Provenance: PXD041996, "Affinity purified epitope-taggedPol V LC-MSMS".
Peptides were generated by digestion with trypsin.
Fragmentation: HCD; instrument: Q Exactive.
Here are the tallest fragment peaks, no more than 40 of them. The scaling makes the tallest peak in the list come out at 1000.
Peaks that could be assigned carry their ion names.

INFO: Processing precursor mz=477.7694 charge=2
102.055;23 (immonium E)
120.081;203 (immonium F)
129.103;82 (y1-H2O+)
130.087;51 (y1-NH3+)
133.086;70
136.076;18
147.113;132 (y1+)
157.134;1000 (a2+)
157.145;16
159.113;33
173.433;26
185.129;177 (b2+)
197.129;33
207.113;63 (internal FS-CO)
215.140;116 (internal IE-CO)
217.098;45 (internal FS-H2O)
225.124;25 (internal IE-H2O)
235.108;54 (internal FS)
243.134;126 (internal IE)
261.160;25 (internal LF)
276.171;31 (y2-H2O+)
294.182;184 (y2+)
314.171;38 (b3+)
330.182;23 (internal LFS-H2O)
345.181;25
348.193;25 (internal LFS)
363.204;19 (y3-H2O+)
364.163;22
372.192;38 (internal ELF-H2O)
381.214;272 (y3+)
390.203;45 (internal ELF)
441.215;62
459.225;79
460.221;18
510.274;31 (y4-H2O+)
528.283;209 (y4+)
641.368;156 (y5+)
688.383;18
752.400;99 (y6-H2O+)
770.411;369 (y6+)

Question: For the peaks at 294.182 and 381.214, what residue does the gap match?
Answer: Taking the difference yields 87.032, in agreement with serine (S), residue mass 87.032.

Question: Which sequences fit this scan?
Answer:
- AIELFSFK: 0.99

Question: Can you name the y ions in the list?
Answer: y1, y2, y3, y4, y5 and y6.

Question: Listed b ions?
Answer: b2 and b3.

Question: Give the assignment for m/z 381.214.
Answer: m/z 381.214: y3+, the last 3 residues (SFK), charge 1+.

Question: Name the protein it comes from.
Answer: DNA-directed RNA polymerase V subunit 5A (NRPE5A, Q9M1J2), residues 131 to 138 (not unique: other genes encoding it, 2).